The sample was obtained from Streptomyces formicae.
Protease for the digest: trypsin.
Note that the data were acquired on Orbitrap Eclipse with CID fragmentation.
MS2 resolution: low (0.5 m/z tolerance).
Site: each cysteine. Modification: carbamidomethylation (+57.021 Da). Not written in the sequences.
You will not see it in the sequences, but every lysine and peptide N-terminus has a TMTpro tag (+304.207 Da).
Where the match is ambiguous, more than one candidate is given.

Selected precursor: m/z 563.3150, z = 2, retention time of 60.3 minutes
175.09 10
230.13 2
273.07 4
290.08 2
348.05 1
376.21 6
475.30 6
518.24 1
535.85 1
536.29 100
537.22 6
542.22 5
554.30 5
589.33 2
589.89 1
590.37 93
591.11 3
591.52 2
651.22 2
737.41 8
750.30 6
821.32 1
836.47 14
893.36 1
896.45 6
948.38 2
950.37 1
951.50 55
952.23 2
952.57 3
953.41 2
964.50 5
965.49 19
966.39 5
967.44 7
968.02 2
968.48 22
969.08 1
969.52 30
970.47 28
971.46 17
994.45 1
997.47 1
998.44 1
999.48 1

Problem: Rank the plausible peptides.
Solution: AVDFVDR (99%)

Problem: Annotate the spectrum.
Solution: 175.09 = y(1), 273.07 = y(2)-NH3, 376.21 = b(1), 475.30 = b(2), 536.29 = y(4), 537.22 = y(4) M+1, 554.30 = parent-H2O(2+), 590.37 = b(3), 651.22 = y(5), 737.41 = b(4), 750.30 = y(6), 836.47 = b(5), 951.50 = b(6)

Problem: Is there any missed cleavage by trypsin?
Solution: No site was missed.

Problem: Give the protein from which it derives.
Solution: Pup--protein ligase (pafA, A0ABY3WNA6), residues 286 to 292.

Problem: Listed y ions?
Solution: y1, y4, y5 and y6.